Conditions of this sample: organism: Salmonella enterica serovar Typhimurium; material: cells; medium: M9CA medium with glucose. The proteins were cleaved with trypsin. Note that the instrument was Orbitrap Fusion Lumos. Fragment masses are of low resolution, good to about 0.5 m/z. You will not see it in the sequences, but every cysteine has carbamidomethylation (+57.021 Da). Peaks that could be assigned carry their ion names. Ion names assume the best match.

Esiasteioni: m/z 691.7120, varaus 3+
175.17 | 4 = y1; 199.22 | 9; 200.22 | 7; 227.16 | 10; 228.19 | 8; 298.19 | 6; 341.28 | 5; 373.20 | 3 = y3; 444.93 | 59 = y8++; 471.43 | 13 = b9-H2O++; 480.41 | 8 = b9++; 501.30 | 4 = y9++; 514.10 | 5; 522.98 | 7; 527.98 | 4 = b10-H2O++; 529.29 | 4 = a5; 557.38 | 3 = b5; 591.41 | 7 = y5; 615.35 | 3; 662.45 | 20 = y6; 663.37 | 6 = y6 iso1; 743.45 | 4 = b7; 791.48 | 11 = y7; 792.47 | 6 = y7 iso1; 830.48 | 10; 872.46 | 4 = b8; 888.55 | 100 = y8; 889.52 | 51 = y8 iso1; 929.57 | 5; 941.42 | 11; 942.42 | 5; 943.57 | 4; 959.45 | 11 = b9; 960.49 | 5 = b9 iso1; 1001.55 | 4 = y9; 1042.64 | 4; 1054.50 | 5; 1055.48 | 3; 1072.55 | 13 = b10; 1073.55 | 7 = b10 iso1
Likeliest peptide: IEKGESVESLIPEAFAVVR
Conf.: 75%
Other possibilities: LDKGETVESLIPEAFAVVR - 25%
Measured neutral mass: 2072.114 Da